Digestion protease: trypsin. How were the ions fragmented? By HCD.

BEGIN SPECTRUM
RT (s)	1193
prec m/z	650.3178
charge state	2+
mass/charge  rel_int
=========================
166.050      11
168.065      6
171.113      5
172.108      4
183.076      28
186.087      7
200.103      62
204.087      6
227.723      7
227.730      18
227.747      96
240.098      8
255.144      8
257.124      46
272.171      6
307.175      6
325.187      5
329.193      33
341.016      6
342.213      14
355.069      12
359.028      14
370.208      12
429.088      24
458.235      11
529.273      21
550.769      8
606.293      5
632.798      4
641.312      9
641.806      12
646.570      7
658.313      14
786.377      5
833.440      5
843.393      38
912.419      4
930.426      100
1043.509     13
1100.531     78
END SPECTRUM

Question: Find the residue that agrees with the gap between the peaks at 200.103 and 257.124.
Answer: The residue mass of glycine (G) is 57.021, which matches the gap of 57.021.

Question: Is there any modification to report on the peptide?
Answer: No, there is none to report.

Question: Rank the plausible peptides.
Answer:
- AQGLSGQEAEGPR | confident, 99%

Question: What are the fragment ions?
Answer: 930.426 = y9, 1100.531 = y11, 200.103 = b2, 257.124 = b3, 843.393 = y8, 329.193 = y3, 183.076 = b2-17, 529.273 = y5, 342.213 = a4, 658.313 = y6, 1043.509 = y10, 370.208 = b4, 641.806 = parent-17^2, 458.235 = y4, 641.312 = parent-18^2, 255.144 = y2-17, 550.769 = y11^2, 240.098 = b3-17, 186.087 = internal-QG, 272.171 = y2, 171.113 = internal-GL, 786.377 = y7, 912.419 = y9-18, 172.108 = a2

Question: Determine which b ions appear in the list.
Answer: b2, b3 and b4.

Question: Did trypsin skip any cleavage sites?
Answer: Missed sites: 0.

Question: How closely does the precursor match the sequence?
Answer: The theoretical value, m/z 650.3180, yields a relative error of -0.3 ppm.